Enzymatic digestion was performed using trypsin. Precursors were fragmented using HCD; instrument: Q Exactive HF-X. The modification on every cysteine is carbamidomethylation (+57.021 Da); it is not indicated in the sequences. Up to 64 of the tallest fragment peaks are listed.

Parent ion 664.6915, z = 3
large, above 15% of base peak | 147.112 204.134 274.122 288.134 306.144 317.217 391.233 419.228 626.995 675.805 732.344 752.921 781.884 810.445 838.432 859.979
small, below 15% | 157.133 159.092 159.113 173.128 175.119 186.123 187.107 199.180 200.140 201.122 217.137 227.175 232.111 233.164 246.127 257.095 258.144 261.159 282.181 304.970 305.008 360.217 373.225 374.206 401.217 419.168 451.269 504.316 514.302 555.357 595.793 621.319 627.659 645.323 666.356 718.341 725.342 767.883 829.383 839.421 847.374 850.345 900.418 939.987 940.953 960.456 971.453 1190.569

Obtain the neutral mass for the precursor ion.
In daltons, 1991.053, from (m/z − 1.00728) × 3.

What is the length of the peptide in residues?
The peptide is 17 residues long.

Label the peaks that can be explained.
147.112 y1, 204.134 y2, 317.217 y3, 159.113 y3^2+, 555.357 y10^2+, 752.921 y13^2+, 810.445 y14^2+, 859.979 y15^2+, 939.987 y16^2+, 626.995 y16^3+, 274.122 b2, 675.805 b11^2+, 732.344 b12^2+, 781.884 b13^2+, 838.432 b14^2+, 186.123 y2-H2O, 187.107 y2-NH3, 246.127 a2

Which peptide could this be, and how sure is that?
LCVDHEEVRPDIVILGK
Match confidence: almost certain